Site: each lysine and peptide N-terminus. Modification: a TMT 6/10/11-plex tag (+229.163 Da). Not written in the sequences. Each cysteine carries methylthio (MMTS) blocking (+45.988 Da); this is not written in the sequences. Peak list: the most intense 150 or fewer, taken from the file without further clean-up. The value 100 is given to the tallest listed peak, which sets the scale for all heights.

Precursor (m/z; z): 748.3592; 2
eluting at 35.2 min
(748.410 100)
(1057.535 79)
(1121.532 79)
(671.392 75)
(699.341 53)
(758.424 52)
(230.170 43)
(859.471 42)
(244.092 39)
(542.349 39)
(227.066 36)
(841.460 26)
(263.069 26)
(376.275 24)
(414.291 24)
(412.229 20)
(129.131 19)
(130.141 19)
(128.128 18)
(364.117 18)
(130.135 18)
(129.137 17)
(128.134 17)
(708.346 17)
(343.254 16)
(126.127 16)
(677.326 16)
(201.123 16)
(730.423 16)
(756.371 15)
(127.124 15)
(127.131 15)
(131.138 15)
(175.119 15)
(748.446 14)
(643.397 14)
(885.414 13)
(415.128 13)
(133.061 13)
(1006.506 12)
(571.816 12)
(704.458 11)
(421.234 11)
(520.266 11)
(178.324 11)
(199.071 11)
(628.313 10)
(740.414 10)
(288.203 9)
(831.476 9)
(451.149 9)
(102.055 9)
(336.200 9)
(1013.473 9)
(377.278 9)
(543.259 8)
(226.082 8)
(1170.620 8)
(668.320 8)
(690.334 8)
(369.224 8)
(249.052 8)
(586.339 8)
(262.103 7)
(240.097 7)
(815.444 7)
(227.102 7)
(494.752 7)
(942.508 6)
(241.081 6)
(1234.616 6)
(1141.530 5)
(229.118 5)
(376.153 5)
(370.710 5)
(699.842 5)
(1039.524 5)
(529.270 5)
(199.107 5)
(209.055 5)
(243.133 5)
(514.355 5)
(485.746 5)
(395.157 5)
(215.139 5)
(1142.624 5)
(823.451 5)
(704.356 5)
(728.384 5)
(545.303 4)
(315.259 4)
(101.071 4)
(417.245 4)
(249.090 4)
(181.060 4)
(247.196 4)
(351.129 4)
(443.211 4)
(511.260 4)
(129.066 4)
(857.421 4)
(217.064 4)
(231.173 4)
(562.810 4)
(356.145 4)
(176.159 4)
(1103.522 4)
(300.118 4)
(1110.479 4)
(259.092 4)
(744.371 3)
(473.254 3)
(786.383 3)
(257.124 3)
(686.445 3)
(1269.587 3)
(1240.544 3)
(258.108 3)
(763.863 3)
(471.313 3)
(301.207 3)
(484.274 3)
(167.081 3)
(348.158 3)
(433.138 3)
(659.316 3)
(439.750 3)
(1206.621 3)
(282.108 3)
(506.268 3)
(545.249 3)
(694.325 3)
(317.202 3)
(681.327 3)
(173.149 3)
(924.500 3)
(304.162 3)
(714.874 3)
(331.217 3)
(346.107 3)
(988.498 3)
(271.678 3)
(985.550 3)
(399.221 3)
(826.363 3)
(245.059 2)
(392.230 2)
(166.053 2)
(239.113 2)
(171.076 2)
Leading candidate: LAQESTM[Oxidation]DIEN, confident
Molecular formula: C58[13C]4H103N14[15N]O25S; Calculated mass: 1494.7075 Da; Mass error: -2.4 ppm; Intensity explained: 50%; Bonds covered: 10 of 10; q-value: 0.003; Measured neutral mass: 1494.704 Da; Order not shown by the fragments: none
Ion assignments: imm. Q (101.071) | imm. E (102.055) | tag reporter (126.127) | tag reporter (127.124) | tag reporter (127.131) | tag reporter (128.128) | tag reporter (128.134) | tag reporter (129.131) | tag reporter (129.137) | tag reporter (130.135) | tag reporter (130.141) | tag reporter (131.138) | y1 (133.061) | intact tag (230.170) | intact tag iso1 (231.173) | y2-H2O (244.092) | y2 (262.103) | a1 (315.259) | b1 (343.254) | internal TM[Oxidation]D-H2O (346.107) | internal TM[Oxidation]D (364.117) | internal M[Oxidation]DI (376.153) | b2 (414.291) | internal STM[Oxidation]D (451.149) | a3 (514.355) | b3 (542.349) | a4 (643.397) | b4 (671.392) | b5-H2O (740.414) | b5 (758.424) | a6 (831.476) | b6-H2O (841.460) | b6 (859.471) | b7-CH4SO (942.508) | b7-H2O (988.498) | b7 (1006.506) | b8-CH4SO (1057.535) | b8-H2O (1103.522) | b8 (1121.532) | b9-CH4SO (1170.620) | a9 (1206.621) | b9 (1234.616)

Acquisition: Species of origin: Mus musculus. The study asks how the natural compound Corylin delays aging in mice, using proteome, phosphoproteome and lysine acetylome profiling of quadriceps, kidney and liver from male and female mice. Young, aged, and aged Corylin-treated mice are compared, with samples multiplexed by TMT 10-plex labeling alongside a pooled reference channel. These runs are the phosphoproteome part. The sample: strain: C57BL/6J; material: quadriceps muscle; extract: TiO2 phosphopeptide enrichment (acetyl-lysine flow-through); sex: female; mixed groups: young, aged, aged + Corylin, pooled reference. Digestion enzyme: trypsin. The mass spectrometer used for acquisition was Orbitrap Fusion Lumos.